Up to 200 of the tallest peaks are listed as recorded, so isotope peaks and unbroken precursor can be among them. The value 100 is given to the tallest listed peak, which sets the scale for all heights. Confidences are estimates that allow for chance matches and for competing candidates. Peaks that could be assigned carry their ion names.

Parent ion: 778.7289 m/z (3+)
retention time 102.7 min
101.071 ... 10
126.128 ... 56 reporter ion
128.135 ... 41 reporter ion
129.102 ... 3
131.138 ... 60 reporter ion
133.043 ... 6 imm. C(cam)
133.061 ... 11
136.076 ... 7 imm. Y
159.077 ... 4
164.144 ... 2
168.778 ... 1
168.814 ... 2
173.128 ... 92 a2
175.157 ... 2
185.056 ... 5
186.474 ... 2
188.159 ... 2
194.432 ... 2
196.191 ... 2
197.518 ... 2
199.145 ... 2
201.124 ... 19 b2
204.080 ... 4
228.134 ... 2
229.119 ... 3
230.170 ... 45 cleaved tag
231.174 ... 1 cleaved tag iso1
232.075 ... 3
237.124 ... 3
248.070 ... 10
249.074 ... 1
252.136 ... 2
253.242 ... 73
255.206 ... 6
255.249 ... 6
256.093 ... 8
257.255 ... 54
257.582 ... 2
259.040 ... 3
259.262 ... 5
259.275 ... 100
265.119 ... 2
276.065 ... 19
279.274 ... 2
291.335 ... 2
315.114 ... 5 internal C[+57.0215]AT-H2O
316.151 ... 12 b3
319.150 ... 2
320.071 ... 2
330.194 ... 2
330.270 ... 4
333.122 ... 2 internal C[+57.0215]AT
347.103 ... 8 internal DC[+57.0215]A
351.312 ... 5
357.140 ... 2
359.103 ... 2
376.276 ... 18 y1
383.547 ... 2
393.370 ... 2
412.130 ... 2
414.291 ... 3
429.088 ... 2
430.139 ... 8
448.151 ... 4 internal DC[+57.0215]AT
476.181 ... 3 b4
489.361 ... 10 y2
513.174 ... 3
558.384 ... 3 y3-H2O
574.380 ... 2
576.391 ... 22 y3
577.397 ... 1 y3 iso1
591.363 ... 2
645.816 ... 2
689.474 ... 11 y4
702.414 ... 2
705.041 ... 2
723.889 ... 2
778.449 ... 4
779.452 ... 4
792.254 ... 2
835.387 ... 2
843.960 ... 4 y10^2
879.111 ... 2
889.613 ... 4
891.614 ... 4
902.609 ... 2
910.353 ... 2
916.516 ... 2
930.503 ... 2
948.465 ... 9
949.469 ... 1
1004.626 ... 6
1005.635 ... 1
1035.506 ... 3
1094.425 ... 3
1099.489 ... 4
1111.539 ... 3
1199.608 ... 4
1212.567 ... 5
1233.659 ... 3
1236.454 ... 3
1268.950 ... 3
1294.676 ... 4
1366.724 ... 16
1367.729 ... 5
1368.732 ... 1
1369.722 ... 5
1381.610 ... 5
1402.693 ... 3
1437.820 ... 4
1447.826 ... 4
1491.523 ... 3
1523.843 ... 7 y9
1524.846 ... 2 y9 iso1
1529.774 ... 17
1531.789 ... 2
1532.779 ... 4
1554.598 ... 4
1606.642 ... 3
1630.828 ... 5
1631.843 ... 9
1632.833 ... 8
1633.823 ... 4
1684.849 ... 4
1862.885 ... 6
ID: TVDC[+57.0215]ATYSC[+57.0215]DDK[+229.1629]LSIK[+229.1629] [99%]
Modifications: carbamidomethylation on C4, carbamidomethylation on C9, a TMT 6/10/11-plex tag on K12 and a TMT 6/10/11-plex tag on K16
Elemental formula: C93[13C]8H166N22[15N]2O34S2
Monoisotopic mass: 2333.1649 Da
Matched intensity: 42%
Cleavages seen: 9 of 15
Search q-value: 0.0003
From protein: Uncharacterized protein (MGAL_10B061575, A0A8B6EA84)
Location: 48-63
Protein's organism: Mytilus galloprovincialis
Precursor neutral mass: 2333.165 Da

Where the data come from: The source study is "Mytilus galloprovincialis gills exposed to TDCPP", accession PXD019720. Derived from Mytilus galloprovincialis. The protease here was trypsin. The mass spectrometer was LTQ Orbitrap Elite.